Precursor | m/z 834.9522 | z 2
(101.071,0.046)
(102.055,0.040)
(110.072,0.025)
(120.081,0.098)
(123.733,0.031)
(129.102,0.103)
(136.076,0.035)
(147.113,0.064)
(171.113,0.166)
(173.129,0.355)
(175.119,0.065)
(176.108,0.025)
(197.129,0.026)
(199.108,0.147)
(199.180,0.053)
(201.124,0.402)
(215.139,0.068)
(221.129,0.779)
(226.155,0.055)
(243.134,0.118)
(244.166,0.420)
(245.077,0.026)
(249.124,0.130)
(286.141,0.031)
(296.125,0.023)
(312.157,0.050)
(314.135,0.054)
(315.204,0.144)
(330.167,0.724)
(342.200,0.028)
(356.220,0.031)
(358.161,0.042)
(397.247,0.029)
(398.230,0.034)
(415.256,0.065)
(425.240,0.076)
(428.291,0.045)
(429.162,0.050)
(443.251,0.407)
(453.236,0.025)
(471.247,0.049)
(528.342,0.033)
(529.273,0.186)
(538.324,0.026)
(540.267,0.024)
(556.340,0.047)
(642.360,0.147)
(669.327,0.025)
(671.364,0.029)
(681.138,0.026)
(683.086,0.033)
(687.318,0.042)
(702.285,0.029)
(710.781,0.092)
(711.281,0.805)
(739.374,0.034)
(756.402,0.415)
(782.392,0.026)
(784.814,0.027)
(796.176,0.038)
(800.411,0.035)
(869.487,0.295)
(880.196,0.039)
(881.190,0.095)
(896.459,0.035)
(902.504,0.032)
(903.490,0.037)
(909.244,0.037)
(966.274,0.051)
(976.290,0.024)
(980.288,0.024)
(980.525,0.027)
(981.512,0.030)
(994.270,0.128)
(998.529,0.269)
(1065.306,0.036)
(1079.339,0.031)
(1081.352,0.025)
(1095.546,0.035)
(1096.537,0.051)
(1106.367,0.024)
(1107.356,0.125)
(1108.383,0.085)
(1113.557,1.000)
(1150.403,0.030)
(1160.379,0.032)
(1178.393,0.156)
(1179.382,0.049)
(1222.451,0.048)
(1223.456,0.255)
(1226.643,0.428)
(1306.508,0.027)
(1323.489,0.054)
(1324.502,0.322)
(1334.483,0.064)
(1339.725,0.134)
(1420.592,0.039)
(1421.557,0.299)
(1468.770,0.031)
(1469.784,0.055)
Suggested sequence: SLELIDELNIN(-nh3)GTVR
Match probability: 70%
Close rivals: none of these (prob. 30%)
Fragment annotation: y1 (175.119), y5 (529.273), y6 (642.360), y7 (756.402), y8 (869.487), y9 (998.529), y10 (1113.557), y11 (1226.643), y12 (1339.725), y13 (1468.770), b2 (201.124), b3 (330.167), b4 (443.251), b5 (556.340), b6 (671.364), b7 (800.411), y7-NH3 (739.374), y9-H2O (980.525), y10-H2O (1095.546), y10-NH3 (1096.537), b3-H2O (312.157), b4-H2O (425.240), b5-H2O (538.324), b7-H2O (782.392), a2 (173.129), a4 (415.256), a5 (528.342), internal LE-CO (215.139), internal LE (243.134), internal DE (245.077), internal LID (342.200), internal LEL (356.220), internal IDE (358.161), internal ELID (471.247), imm. E (102.055), y13+i (1469.784)

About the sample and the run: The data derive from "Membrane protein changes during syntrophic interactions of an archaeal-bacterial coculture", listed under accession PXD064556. Species in the dataset: Nitratidesulfovibrio vulgaris str. Hildenborough and Methanococcus maripaludis S2. Conditions of this sample: treatment: monoculture; material: whole cells; medium: CCMA medium, anaerobic, 37 °C; time: stationary phase. Peptides were produced with trypsin as the protease. These are HCD spectra acquired on Orbitrap Exploris 480.